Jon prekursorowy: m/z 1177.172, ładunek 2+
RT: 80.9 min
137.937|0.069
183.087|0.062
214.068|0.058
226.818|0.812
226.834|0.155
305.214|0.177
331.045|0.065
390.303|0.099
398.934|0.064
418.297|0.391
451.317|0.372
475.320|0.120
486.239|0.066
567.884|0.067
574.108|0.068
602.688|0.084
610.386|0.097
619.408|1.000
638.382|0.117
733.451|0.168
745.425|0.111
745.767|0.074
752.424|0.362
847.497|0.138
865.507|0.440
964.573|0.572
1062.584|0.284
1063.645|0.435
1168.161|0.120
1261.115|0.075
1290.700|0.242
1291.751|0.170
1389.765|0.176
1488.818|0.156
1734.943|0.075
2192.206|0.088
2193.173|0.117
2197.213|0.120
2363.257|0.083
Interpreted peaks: 451.317: y(1); 619.408: y(3); 733.451: y(4); 847.497: y(5); 1062.584: y(7); 1290.700: y(9); 1389.765: y(10); 1488.818: y(11); 418.297: b(1); 475.320: b(2); 638.382: b(3); 752.424: b(4); 865.507: b(5); 964.573: b(6); 1063.645: b(7); 1291.751: b(9); 1734.943: b(13); 390.303: a(1); 610.386: a(3); 1168.161: prec-H2O(2+); 305.214: intact tag
ID: [TMTpro]-LGYNLVVLDSQNNPAK[TMTpro]
Confidence: confident, 99%
Modified residues: a TMTpro tag on the N-terminus and a TMTpro tag on K16
Elemental formula: C93[13C]14H175N23[15N]4O31
Calculated monoisotopic mass: 2352.3298 Da
Share of listed intensity explained: 72%
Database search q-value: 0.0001
Residues whose order the peaks leave open: L8-D9, S10-Q11, P14-A15

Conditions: Digested with trypsin. Acquisition was done on Orbitrap Fusion Lumos.